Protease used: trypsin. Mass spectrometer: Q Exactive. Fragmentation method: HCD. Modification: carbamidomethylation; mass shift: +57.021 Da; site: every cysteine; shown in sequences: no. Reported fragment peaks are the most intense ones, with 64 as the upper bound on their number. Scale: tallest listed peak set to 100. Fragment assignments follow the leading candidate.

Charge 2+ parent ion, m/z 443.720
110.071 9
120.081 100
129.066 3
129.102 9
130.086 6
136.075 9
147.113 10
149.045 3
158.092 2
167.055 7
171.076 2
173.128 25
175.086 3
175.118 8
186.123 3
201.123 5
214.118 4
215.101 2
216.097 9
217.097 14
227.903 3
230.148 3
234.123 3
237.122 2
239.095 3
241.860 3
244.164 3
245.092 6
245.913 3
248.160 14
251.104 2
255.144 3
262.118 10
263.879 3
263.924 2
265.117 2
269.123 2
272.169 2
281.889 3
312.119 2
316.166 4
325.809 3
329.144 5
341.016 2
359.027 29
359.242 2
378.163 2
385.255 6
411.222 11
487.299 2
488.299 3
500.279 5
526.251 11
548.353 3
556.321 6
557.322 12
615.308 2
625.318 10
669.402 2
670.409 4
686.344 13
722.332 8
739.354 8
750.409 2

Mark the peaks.
147.113 is y1+ +K, 248.160 is y2+ +T, 411.222 is y3+ +Y, 526.251 is y4+ +D, 625.318 is y5+ +V, 739.354 is y6+ +N, 262.118 is b2+ +FN, 129.102 is y1-H2O+, 130.086 is y1-NH3+, 230.148 is y2-H2O+, 722.332 is y6-NH3+, 245.092 is b2-NH3+, 234.123 is a2+, 186.123 is internal NV-CO, 214.118 is internal NV, 215.101 is internal VD, 237.122 is internal YT-CO, 265.117 is internal YT, 329.144 is internal NVD, 378.163 is internal VDY, 120.081 is imm F, 136.075 is imm Y

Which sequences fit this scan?
FNVDYTK
Probability: 99%

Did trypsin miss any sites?
None.

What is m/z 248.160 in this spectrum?
Peak at m/z 248.160, assigned y2+: the last 2 residues (TK), charge 1+.

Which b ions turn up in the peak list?
b2.

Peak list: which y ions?
y1, y2, y3, y4, y5 and y6.